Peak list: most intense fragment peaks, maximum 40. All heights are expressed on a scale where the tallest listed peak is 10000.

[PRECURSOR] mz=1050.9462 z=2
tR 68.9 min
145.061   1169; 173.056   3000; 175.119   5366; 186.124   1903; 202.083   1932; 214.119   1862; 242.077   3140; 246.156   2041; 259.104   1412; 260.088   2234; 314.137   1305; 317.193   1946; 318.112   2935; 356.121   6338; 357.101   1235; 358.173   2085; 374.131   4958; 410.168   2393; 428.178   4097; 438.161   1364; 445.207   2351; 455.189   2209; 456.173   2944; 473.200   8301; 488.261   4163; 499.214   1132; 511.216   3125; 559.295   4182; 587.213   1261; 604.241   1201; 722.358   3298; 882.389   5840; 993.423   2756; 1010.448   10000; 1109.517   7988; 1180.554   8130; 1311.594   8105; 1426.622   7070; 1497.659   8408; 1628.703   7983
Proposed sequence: DGSNVMADMAVQC[+57.0215]YAGNAAR, probability 0.99
Molecular formula: C83H133N27O31S3
Share of listed intensity explained: 89%
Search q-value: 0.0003
Order taken from the database: D1-G2, G16-N17
Annotated peaks:
a2: 145.061
b2: 173.056
y1: 175.119
int. NV-CO: 186.124
int. SN: 202.083
int. NV: 214.119
b3-H2O: 242.077
y2: 246.156
int. GSN: 259.104
b3: 260.088
y3: 317.193
int. MAD: 318.112
b4-H2O: 356.121
b4-NH3: 357.101
int. GSNV: 358.173
b4: 374.131
a5: 445.207
b5-H2O: 455.189
b5-NH3: 456.173
b5: 473.200
y5: 488.261
y6: 559.295
b6-NH3: 587.213
b6: 604.241
y7: 722.358
y8: 882.389
y9: 1010.448
y10: 1109.517
y11: 1180.554
y12: 1311.594
y13: 1426.622
y14: 1497.659
y15: 1628.703

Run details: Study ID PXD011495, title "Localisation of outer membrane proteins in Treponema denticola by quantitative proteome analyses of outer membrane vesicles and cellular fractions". Biological source: Treponema denticola ATCC 35405. Sample conditions: strain: ATCC 35405. Protein digestion was performed with trypsin. The fragmentation method was HCD, and the measurements were made on Q Exactive.